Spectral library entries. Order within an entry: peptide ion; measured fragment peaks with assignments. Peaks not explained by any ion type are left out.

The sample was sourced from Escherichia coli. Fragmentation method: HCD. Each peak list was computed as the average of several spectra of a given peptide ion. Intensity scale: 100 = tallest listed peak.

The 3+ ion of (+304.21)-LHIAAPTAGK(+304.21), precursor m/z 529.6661
110.072 : 100 H immonium
278.181 : 51 b2^2
305.210 : 29 intact tag
334.724 : 23 b3^2
370.242 : 14 b4^2
418.296 : 54 b1
451.319 : 75 y1
508.344 : 19 y2
555.359 : 30 b2
579.381 : 14 y3
680.419 : 9 y4
777.483 : 15 y5
How sure: 99%